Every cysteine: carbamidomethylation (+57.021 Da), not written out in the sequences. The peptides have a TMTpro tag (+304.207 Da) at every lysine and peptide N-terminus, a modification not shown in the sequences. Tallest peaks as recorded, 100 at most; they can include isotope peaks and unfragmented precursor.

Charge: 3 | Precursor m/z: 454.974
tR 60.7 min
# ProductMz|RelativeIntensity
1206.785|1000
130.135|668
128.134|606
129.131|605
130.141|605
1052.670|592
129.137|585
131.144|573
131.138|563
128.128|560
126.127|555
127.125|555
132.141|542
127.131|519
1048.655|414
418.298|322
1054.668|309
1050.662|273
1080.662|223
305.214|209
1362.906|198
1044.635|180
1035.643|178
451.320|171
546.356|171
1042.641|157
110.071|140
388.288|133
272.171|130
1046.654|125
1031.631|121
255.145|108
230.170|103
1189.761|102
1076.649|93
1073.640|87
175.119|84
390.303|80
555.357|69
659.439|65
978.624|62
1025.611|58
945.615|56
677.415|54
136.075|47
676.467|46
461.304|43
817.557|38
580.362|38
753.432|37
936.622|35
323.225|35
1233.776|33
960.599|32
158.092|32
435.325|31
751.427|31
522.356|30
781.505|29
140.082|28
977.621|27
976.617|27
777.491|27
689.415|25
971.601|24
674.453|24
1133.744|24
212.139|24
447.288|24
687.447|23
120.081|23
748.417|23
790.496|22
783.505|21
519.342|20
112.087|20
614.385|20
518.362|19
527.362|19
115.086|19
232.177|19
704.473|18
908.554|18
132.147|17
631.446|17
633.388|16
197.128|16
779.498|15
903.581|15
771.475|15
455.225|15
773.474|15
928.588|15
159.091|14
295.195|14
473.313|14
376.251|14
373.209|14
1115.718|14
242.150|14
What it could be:
* LGAIPKR: likely
Annotated peaks: [(130.135, "reporter ion"), (128.134, "reporter ion"), (129.131, "reporter ion"), (130.141, "reporter ion"), (129.137, "reporter ion"), (131.144, "reporter ion"), (131.138, "reporter ion"), (128.128, "reporter ion"), (126.127, "reporter ion"), (127.125, "reporter ion"), (132.141, "reporter ion"), (127.131, "reporter ion"), (418.298, "b(1)"), (305.214, "tag ion"), (1362.906, "prec"), (546.356, "b(3)"), (175.119, "y(1)"), (390.303, "a(1)"), (659.439, "b(4)"), (945.615, "y(6)"), (817.557, "y(4)"), (158.092, "y(1)-NH3"), (687.447, "y(3)-NH3"), (112.087, "imm R-NH3"), (518.362, "a(3)"), (704.473, "y(3)"), (132.147, "reporter ion"), (631.446, "a(4)"), (928.588, "y(6)-NH3"), (473.313, "y(6)(2+)")]

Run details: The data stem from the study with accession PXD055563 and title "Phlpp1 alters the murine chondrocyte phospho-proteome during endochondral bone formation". The sample analysed here came from Mus musculus. Sample conditions: material: chondrocytes; extract: total protein (unenriched); fraction: 11. Cleaved with trypsin. The instrument was Orbitrap Fusion Lumos.